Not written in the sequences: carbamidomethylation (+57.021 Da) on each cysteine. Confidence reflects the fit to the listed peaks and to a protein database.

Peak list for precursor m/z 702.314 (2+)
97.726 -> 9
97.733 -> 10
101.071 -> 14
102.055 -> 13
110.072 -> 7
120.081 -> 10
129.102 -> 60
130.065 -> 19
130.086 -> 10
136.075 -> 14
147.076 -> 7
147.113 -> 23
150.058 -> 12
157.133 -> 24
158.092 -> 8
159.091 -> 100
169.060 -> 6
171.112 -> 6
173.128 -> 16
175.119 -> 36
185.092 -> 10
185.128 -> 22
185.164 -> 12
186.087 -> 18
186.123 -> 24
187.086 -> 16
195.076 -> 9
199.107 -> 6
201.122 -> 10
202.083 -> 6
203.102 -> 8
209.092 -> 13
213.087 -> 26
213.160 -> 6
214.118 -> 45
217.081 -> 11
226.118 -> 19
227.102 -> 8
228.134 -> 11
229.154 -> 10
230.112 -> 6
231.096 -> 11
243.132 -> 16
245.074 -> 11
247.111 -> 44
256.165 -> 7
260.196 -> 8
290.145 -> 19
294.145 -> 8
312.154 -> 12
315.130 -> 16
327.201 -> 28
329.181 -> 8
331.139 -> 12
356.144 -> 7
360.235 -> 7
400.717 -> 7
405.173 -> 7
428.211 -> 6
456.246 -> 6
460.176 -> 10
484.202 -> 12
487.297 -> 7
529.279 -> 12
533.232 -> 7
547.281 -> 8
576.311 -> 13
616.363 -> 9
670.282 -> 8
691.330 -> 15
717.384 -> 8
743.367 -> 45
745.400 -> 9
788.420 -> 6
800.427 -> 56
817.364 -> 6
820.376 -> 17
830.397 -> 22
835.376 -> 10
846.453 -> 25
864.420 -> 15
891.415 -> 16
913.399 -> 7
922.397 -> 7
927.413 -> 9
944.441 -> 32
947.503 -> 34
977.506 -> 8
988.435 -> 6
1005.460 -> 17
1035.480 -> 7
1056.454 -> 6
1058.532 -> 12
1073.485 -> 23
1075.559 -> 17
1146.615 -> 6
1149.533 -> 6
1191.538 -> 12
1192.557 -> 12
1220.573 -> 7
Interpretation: SGWENSPLQDDR (firm, 99%)
Formula: C58H86N18O23; Monoisotopic mass: 1402.6113 Da; Share of listed intensity explained: 23%; Protein: Catenin delta-2 (Ctnnd2, O35927); Protein positions: 688-699; Organism: Mus musculus
Peak assignments:
m/z 175.119: y1
m/z 290.145: y2
m/z 405.173: y3
m/z 533.232: y4
m/z 743.367: y6
m/z 830.397: y7
m/z 944.441: y8
m/z 1073.485: y9
m/z 331.139: b3
m/z 158.092: y1-NH3
m/z 927.413: y8-NH3
m/z 1056.454: y9-NH3
m/z 101.071: immonium Q
m/z 102.055: immonium E
m/z 159.091: immonium W

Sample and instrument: Sample origin: Mus musculus. Whole brain lysed in RIPA, reduced, alkylated, chloroform/methanol precipitated, LysC/trypsin digested, C18 desalted; nanoLC (nanoACQUITY C18, 180 min gradient) on Q Exactive Plus, data-dependent top-20 HCD, label-free quantification. The sample: material: whole brain; genotype: wild type (Grb2 fl/fl control). The protease used was trypsin. Fragmentation: HCD; instrument: Q Exactive Plus.